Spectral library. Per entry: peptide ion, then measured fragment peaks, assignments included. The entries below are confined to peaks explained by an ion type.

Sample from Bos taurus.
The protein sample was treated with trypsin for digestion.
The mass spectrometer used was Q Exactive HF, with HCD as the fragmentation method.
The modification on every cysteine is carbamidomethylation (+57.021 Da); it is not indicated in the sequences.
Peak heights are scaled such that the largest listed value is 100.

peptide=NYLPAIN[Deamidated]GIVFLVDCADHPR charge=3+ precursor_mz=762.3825
[141.10,12] <PA-CO internal>
[157.13,8] <AI-CO internal>
[169.10,47] <PA internal>
[175.12,9] <y1>
[185.13,5] <AI internal>
[211.14,4] <LP internal>
[250.12,100] <a2>
[261.09,9] <b2-NH3>
[272.17,27] <y2>
[278.11,54] <b2>
[282.18,22] <LPA internal>
[286.14,10] <IN[Deamidated]G internal>
[357.18,7] <AIN[Deamidated]G internal>
[373.19,17] <b3-H2O>
[374.17,13] <b3-NH3>
[385.21,7] <N[Deamidated]GIV internal>
[391.20,76] <b3>
[397.21,22] <PAIN[Deamidated] internal>
[409.23,35] <y3>
[454.23,13] <PAIN[Deamidated]G internal>
[595.30,5] <y5>
[749.88,4] <y13^2>
[755.32,20] <y6>
[807.39,9] <y14^2>
[863.92,4] <y15^2>
[870.35,23] <y7>
[938.98,4] <y17-H2O^2>
[947.98,28] <y17^2>
[969.42,23] <y8>
[1082.50,18] <y9>
[1229.57,32] <y10>
[1328.64,22] <y11>
[1498.75,14] <y13>
[1613.77,18] <y14>
How sure: 99%

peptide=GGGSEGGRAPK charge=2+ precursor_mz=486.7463
[145.06,14] <GS internal>
[147.11,15] <y1>
[172.07,19] <b3>
[226.16,10] <y2-H2O>
[231.11,10] <a4>
[241.09,9] <b4-H2O>
[244.16,38] <y2>
[259.10,13] <b4>
[315.20,10] <y3>
[370.14,20] <b5-H2O>
[392.21,9] <y8-H2O^2>
[401.22,14] <y8^2>
[429.72,10] <y9^2>
[477.74,9] <prec-H2O^2>
[528.33,9] <y5>
[585.35,100] <y6>
[714.39,37] <y7>
[729.33,14] <b9>
[801.41,8] <y8>
How sure: 99%